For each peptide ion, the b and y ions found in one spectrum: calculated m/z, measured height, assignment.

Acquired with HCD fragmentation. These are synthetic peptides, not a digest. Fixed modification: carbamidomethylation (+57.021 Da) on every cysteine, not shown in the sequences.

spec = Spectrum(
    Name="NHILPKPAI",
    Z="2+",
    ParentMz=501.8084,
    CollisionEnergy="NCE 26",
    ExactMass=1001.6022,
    Mz=[132.102,203.139,252.109,300.192,365.193,400.742,428.287,436.261,444.787,478.277,525.340,575.330,638.424,703.425,751.508,871.515],
    intensity=[3,2,100,58,59,11,6,26,27,50,53,2,56,11,60,1],
    ion=["y1","y2","b2","y3","b3","b7++","y4","b8++","y8++","b4","y5","b5","y6","b6","y7","b8"]
)

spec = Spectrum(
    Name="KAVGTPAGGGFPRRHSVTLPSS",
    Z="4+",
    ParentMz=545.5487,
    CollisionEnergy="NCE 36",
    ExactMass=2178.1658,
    Mz=[106.050,193.082,200.139,277.668,290.135,299.208,313.187,341.698,356.229,457.277,526.287,559.310,574.973,592.992,630.687,663.038,682.388,692.048,692.378,749.400,777.910,788.926,796.431,813.429,861.955,888.984],
    intensity=[46,5,12,2,19,10,1,1,4,24,1,1,2,31,100,3,3,17,20,3,16,1,12,6,3,7],
    ion=["y1","y2","b2","b6++","y3","b3","b7++","b8++","b4","b5","b16+++","b17+++","y17+++","b18+++","b19+++","b20+++","b8","b21+++","y12++","y14++","y15++","b16++","b10","y16++","y17++","b18++"]
)

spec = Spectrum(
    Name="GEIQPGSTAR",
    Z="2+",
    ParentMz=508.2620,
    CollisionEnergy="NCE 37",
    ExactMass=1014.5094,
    Mz=[175.119,187.071,246.132,246.156,294.659,300.155,347.204,428.214,434.236,491.257,588.310,716.369,829.453],
    intensity=[7,16,1,2,4,7,3,1,2,9,100,11,4],
    ion=["y1","b2","y5++","y2","y6++","b3","y3","b4","y4","y5","y6","y7","y8"]
)

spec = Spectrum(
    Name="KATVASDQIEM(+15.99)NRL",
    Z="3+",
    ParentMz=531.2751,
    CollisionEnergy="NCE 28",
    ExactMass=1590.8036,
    Mz=[132.102,200.139,275.144,288.203,301.187,337.179,339.666,396.208,400.255,401.209,402.246,457.751,460.237,471.293,522.272,549.281,558.325,673.352,678.324,730.862,791.408,801.410,914.494],
    intensity=[6,2,2,3,2,6,8,13,12,9,10,2,2,14,5,33,9,22,100,3,26,74,10],
    ion=["y1","b2","y4++","y2","b3","b7++","y5++","y6++","b4","b8++","y3","b9++","y7++","b5","b10++","y4","b6","b7","y5","b13++","y6","b8","b9"]
)

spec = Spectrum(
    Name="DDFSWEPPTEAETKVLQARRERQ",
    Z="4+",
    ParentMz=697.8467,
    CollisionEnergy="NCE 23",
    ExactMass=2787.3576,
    Mz=[147.076,231.061,378.130,465.162,638.017,651.241,670.368,713.382,775.408,780.284,792.950,804.419,853.442,881.437,956.522,1005.048,1069.569],
    intensity=[5,3,6,7,3,1,100,27,16,3,1,20,2,1,2,6,1],
    ion=["y1","b2","b3","b4","y16+++","b5","y17+++","y18+++","y19+++","b6","y13++","y20+++","y21+++","b22+++","y16++","y17++","y18++"]
)

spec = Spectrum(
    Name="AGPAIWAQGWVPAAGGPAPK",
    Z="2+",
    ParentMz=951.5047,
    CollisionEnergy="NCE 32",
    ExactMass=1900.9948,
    Mz=[147.113,226.119,244.166,297.156,410.240,412.255,469.277,526.298,596.319,597.336,667.356,668.373,765.425,795.415,852.436,864.494,887.475,1038.516,1050.573,1107.595,1137.584,1235.653,1306.690,1492.770],
    intensity=[1,18,11,39,19,7,7,15,13,11,14,4,100,4,3,26,2,3,13,42,5,19,37,39],
    ion=["y1","b3","y2","b4","b5","y4","y5","y6","b6","y7","b7","y8","y9","b8","b9","y10","y18++","b10","y11","y12","b11","y13","y14","y15"]
)

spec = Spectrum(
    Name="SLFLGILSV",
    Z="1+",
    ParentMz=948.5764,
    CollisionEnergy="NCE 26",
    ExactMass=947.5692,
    Mz=[201.123,348.192,518.297,631.381,831.497],
    intensity=[20,42,100,89,23],
    ion=["b2","b3","b5","b6","b8"]
)

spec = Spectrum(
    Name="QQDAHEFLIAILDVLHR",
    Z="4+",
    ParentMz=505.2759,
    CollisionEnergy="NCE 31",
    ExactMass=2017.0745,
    Mz=[175.119,213.135,262.669,312.178,320.182,376.724,425.262,428.683,433.266,468.785,485.225,524.330,525.327,541.767,577.285,639.357,752.441,865.525,936.562,969.442],
    intensity=[20,5,6,27,6,39,52,3,11,23,21,39,23,20,26,100,70,13,17,13],
    ion=["y1","y3++","y4++","y2","y5++","y6++","y3","b7++","y7++","y8++","b8++","y4","y9++","b9++","b10++","y5","y6","y7","y8","b8"]
)

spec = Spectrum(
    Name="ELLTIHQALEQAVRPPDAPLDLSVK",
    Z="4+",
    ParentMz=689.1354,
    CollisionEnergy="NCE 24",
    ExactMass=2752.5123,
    Mz=[147.113,243.134,356.218,386.234,446.297,453.756,535.970,561.324,574.819,576.319,578.984,654.370,674.367,703.904,728.731,739.422,766.425,800.108,803.452,836.787,837.802,867.973,906.504,924.515],
    intensity=[14,53,7,24,7,13,9,8,12,14,8,31,10,68,12,86,29,66,100,11,95,75,14,15],
    ion=["y1","b2","b3","y7++","y4","b8++","y15+++","y5","b10++","y11++","y16+++","y12++","b12++","y13++","y20+++","y14++","y21+++","y22+++","y15++","b23+++","y23+++","y16++","b8","y17++"]
)